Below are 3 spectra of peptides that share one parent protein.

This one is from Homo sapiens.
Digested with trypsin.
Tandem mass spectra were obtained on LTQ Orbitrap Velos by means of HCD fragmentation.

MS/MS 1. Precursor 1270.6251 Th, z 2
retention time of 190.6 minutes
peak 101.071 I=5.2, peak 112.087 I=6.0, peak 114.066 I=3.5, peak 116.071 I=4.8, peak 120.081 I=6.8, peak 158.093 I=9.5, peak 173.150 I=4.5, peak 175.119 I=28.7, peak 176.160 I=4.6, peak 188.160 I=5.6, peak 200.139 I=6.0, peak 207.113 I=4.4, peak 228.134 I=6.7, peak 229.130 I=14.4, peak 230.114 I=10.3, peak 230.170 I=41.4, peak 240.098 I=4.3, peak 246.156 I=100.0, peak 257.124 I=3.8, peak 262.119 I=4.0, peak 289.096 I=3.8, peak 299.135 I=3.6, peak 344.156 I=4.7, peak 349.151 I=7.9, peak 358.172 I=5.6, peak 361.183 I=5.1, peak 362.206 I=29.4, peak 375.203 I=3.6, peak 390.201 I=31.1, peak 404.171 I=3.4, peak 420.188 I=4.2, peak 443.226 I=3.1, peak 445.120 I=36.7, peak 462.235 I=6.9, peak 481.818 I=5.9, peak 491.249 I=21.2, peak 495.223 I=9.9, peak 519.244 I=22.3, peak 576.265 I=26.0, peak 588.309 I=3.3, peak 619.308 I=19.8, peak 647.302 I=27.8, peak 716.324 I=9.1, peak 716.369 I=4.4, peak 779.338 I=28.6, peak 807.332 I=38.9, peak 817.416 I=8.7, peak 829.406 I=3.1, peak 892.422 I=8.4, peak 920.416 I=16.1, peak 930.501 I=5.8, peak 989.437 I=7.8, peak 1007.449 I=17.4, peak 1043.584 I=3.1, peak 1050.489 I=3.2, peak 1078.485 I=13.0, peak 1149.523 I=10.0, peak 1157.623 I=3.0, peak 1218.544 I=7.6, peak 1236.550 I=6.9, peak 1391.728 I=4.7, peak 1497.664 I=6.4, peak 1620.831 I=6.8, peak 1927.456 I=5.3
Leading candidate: [+229.1629]-C[+57.0215]EGAC[+57.0215]ISAASFNIITQQVDAR 0.99
Matched peaks:
ion	m/z
immonium Q	101.07
immonium R-NH3	112.09
immonium F	120.08
y1-NH3	158.09
y1	175.12
int NI-CO	200.14
int NI	228.13
y2-NH3	229.13
int TQ	230.11
intact tag	230.17
y2	246.16
int QQ	257.12
int FN	262.12
int GAC[+57.0215]	289.10
y3-NH3	344.16
int SFN	349.15
int TQQ	358.17
y3	361.18
a1	362.21
int FNI	375.20
b1	390.20
int ASFN	420.19
y4-NH3	443.23
int SFNI	462.24
a2	491.25
b2	519.24
b3	576.27
y5	588.31
a4	619.31
b4	647.30
y6	716.37
a5	779.34
b5	807.33
y7	817.42
a6	892.42
b6	920.42
y8	930.50
b7-H2O	989.44
b7	1007.45
y9	1043.58
a8	1050.49
b8	1078.49
b9	1149.52
y10	1157.62
b10-H2O	1218.54
b10	1236.55
y12	1391.73
b12	1497.66
y15	1620.83

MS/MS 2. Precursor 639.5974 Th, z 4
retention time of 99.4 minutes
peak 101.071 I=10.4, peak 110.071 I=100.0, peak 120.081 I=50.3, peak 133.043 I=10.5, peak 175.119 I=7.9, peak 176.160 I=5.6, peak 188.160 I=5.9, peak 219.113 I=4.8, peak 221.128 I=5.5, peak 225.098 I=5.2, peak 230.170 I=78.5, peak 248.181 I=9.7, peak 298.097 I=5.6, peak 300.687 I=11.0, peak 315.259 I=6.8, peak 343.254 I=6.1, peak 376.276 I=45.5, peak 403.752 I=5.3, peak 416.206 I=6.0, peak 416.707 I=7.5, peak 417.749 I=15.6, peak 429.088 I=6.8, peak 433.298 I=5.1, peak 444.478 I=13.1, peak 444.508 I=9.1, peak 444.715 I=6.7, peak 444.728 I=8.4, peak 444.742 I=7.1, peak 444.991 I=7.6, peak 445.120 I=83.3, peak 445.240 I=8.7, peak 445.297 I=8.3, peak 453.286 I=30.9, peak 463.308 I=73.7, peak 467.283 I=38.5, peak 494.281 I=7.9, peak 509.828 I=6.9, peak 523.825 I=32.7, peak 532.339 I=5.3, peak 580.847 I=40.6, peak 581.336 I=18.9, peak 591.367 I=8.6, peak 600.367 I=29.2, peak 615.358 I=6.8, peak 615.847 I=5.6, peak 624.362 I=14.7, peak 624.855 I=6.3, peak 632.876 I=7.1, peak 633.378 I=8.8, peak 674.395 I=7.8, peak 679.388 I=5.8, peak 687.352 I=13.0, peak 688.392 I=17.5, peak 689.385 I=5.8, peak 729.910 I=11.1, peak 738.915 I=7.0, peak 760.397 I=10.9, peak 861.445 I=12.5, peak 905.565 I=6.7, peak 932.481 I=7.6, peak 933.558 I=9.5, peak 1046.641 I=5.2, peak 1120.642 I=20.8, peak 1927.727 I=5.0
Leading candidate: [+229.1629]-K[+229.1629]C[+57.0215]SVINSQTFATC[+57.0215]HSK[+229.1629] 0.99
Matched peaks:
ion	m/z
immonium Q	101.07
immonium H	110.07
immonium F	120.08
immonium C(cam)	133.04
int FA	219.11
int HS	225.10
intact tag	230.17
int C[+57.0215]H	298.10
y3^2	300.69
y1	376.28
b3^2	417.75
y2-H2O	445.30
y2	463.31
b4^2	467.28
b5^2	523.83
b6^2	580.85
y3	600.37
b7-H2O^2	615.36
b7-NH3^2	615.85
b7^2	624.36
b8-H2O^2	679.39
b8^2	688.39
b9-H2O^2	729.91
b9^2	738.92
y4	760.40
y5	861.45
a4	905.57
y6	932.48
b4	933.56
b5	1046.64

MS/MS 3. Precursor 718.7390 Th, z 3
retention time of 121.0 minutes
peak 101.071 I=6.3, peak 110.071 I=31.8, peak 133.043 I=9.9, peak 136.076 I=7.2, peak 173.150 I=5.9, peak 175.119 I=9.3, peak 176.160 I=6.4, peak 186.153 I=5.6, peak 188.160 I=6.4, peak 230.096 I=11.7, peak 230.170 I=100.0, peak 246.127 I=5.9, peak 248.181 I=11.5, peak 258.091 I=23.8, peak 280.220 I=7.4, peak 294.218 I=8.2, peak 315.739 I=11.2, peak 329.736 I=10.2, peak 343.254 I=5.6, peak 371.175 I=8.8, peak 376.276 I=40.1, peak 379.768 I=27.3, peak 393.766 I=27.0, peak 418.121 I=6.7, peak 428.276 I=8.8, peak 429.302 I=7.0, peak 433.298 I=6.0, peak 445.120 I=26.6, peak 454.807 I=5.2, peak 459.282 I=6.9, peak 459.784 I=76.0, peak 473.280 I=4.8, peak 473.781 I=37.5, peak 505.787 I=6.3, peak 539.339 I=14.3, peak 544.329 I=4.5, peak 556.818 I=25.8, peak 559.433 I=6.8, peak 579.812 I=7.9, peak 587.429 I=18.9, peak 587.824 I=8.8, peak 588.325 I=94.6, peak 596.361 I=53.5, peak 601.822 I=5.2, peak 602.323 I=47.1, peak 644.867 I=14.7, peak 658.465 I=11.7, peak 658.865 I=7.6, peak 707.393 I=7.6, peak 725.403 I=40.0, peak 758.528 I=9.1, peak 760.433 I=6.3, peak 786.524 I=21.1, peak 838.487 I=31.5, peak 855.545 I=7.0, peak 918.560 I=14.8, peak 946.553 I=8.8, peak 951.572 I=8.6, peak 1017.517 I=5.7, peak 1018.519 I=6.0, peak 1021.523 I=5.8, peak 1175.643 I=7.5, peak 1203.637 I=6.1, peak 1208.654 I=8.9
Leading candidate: [+229.1629]-K[+229.1629]AQC[+57.0215]PC[+57.0215]ILEGYK[+229.1629] 0.99
Matched peaks:
ion	m/z
immonium Q	101.07
immonium C(cam)	133.04
immonium Y	136.08
intact tag	230.17
b1^2	294.22
b2^2	329.74
int PC[+57.0215]I	371.18
y1	376.28
b3^2	393.77
int C[+57.0215]PC[+57.0215]	418.12
b4^2	473.78
y2	539.34
a1	559.43
b1	587.43
y3	596.36
b6^2	602.32
b2	658.47
b7^2	658.87
y4-H2O	707.39
y4	725.40
a3	758.53
b3	786.52
y5	838.49
a4	918.56
b4	946.55
y6	951.57
a6	1175.64
b6	1203.64
y8	1208.65

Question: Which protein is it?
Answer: Mucin-6 (MUC6, Q6W4X9).